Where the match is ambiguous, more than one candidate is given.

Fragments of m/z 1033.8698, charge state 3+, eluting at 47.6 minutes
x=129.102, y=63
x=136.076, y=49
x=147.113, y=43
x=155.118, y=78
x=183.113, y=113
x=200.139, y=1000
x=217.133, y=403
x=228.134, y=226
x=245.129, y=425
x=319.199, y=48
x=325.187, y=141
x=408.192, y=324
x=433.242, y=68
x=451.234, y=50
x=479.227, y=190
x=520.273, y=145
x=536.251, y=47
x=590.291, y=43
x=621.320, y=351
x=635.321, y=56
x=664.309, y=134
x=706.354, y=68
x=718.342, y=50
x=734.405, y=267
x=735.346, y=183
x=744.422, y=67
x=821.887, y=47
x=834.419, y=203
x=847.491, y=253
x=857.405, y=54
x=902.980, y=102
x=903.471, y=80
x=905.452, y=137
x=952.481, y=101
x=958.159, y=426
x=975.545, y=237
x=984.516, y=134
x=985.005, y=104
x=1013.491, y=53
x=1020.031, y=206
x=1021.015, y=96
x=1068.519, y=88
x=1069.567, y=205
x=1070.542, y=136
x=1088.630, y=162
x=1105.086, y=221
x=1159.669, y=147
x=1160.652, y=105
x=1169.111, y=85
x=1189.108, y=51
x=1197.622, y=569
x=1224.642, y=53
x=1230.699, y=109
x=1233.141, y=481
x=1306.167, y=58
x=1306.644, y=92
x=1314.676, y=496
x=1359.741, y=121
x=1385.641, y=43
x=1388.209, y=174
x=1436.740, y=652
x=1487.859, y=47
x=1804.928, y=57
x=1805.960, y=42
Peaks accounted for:
- y1, 147.11
- y3, 319.20
- y4, 433.24
- y5, 520.27
- y6, 621.32
- y7, 734.41
- y8, 847.49
- y9, 975.55
- y10, 1088.63
- y11, 1159.67
- y12, 1230.70
- y13, 1359.74
- y14, 1487.86
- y14 2+, 744.42
- y17 2+, 902.98
- y18 2+, 984.52
- y19 2+, 1020.03
- y20 2+, 1069.57
- y21 2+, 1105.09
- y22 2+, 1169.11
- y23 2+, 1197.62
- y24 2+, 1233.14
- y25 2+, 1314.68
- y26 2+, 1388.21
- y27 2+, 1436.74
- y27 3+, 958.16
- b2, 228.13
- b3, 325.19
- b5, 635.32
- b6, 706.35
- y1-H2O, 129.10
- y23-NH3 2+, 1189.11
- y24-NH3 2+, 1224.64
- y25-NH3 2+, 1306.17
- a2, 200.14
- internal PF-CO, 217.13
- internal PF, 245.13
- internal PFY, 408.19
- internal PFYA, 479.23
- internal PFYAG, 536.25
- internal PFYAGQ, 664.31
- immonium Y, 136.08
Best candidate: NLPFYAGQAVAYGMEKEAALQLITSNTAK
Posterior probability: 0.99
Not ruled out: n/a
Mods: none
Molecular formula: C139H219N35O43S
Error: +4.2 ppm
Explained intensity: 82%
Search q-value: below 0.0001
Source protein: Amidohydrolase 3 (Celly_0273, F0RH70)
Position in protein: 338-366
Protein's organism: Cellulophaga lytica
Precursor neutral mass: 3098.588 Da
Order not fixed by the main ion series: N1-L2, G13-E15, T27-A28

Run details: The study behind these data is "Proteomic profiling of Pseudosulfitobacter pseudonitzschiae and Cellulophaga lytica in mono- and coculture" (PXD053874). The study covers Cellulophaga lytica and Pseudosulfitobacter pseudonitzschiae. The sample: material: cells from agar colonies; medium: RMAR agar (1.2% agar). Digest: trypsin. Setup: Orbitrap Exploris 480, HCD.